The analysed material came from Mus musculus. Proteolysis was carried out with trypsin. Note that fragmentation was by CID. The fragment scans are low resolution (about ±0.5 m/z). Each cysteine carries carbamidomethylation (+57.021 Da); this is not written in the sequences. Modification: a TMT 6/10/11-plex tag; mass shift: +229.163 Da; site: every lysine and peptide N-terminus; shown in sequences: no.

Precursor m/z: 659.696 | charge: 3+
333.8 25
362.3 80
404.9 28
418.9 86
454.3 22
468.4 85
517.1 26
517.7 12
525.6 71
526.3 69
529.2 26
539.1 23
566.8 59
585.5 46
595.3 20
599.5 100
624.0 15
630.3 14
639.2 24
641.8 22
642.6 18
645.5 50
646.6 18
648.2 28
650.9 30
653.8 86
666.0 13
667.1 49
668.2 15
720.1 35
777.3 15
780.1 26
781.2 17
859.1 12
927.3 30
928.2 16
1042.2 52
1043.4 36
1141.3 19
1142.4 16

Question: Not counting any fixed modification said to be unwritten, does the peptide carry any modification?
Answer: No modifications to list.

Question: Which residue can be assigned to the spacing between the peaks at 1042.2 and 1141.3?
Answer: A gap of 99.1 fits valine (V), residue mass 99.1.

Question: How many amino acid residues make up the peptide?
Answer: The peptide is 15 residues long.

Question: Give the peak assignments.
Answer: 539.1: y4 | 667.1: y5 +Q | 780.1: y6 +I | 927.3: y7 +F | 1042.2: y8 +D | 1141.3: y9 +V | 529.2: b3 +TVV | 333.8: b4^2+ +H | 362.3: b5^2+ +G | 418.9: b6^2+ +L | 468.4: b7^2+ +V | 525.6: b8^2+ +D | 599.5: b9^2+ +F | 720.1: b11^2+ +IQ | 777.3: b12^2+ +N | 648.2: b4-H2O | 653.8: precursor-H2O^3+ | 668.2: y5 M+1 | 781.2: y6 M+1 | 928.2: y7 M+1 | 1043.4: y8 M+1 | 1142.4: y9 M+1

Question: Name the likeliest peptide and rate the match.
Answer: TVVHGLVDFIQNYSR [near certain, 99%]

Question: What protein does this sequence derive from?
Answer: Roquin-2 (Rc3h2, P0C090), residues 383 to 397.

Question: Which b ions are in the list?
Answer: b3, b4, b5, b6, b7, b8, b9, b11 and b12.

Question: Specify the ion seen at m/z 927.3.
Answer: Identity of m/z 927.3: y7 - the last 7 residues (FIQNYSR), charge 1+.

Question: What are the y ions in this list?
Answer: y4, y5, y6, y7, y8 and y9.